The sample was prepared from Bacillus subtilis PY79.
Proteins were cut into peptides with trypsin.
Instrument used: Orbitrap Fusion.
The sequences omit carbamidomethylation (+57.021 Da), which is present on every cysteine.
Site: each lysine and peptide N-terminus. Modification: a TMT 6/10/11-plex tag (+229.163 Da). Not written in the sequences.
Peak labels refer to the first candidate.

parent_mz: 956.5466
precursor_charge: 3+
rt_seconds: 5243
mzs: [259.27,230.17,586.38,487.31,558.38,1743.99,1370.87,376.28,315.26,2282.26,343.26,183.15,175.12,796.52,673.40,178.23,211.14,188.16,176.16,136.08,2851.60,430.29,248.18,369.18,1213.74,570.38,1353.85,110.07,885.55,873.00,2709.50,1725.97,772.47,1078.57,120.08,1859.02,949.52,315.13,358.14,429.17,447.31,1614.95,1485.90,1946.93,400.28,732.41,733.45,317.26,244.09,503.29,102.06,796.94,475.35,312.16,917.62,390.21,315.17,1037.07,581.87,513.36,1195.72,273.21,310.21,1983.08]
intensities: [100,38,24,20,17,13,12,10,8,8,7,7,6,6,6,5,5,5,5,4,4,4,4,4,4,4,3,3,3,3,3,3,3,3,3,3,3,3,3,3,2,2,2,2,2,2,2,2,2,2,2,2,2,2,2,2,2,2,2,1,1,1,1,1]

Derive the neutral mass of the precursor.
The m/z less the proton mass (1.00728), all multiplied by 3, is 2866.618 Da.

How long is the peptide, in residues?
Number of residues: 22.

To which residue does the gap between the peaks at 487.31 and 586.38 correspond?
Taking the difference yields 99.07, in agreement with valine (V), residue mass 99.07.

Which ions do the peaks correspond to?
175.12: y1 +R
390.21: y3 +TN
503.29: y4 +I
673.40: y6 +GI
772.47: y7 +V
885.55: y8 +L
1370.87: y10 +QK
1485.90: y11 +D
1614.95: y12 +E
1743.99: y13 +E
1859.02: y14 +N[+0.9840]
2282.26: y18
343.26: b1 +I
430.29: b2 +S
487.31: b3 +G
586.38: b4 +V
796.52: b6 +PI
1983.08: b14
1353.85: y10-NH3
1725.97: y13-H2O
315.26: a1
558.38: a4
310.21: int. VPI
102.06: imm(E)
230.17: tag ion

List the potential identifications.
ISGVPIVNN[+0.9840]EEDQKLVGIITNR (prob. 0.98)

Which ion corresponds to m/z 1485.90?
m/z 1485.90 is y11: the last 11 residues (DQKLVGIITNR), charge 1+.